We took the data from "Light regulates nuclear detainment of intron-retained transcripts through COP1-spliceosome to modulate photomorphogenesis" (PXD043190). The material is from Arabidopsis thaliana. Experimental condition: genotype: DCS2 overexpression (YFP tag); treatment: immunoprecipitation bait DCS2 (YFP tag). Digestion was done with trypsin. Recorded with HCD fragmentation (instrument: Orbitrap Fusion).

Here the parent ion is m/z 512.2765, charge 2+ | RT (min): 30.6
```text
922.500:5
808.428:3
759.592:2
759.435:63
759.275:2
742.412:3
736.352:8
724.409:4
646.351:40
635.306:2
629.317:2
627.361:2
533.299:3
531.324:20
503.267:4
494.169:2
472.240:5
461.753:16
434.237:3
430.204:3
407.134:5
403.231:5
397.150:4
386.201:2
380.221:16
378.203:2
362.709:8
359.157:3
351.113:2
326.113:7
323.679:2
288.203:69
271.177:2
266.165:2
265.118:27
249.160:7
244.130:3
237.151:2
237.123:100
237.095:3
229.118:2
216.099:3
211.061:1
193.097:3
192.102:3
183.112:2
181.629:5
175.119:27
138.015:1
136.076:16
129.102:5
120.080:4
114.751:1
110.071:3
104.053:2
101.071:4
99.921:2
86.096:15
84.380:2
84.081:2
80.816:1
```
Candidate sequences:
1) TYLDKDLR [50%]
2) TYLDKDIR [50%]
Peak assignments for the leading candidate:
  175.119 y1
  288.203 y2
  403.231 y3
  531.324 y4
  266.165 y4^2+
  646.351 y5
  323.679 y5^2+
  759.435 y6
  380.221 y6^2+
  922.500 y7
  461.753 y7^2+
  265.118 b2
  378.203 b3
  736.352 b6
  271.177 y2-17
  386.201 y3-17
  742.412 y6-17
  237.123 a2
  503.267 p-18^2+
  229.118 LD internal
  244.130 DK internal
  359.157 DKD internal
  472.240 LDKD internal
  84.081 Imm-K-17
  86.096 Imm-L/I
  136.076 Imm-Y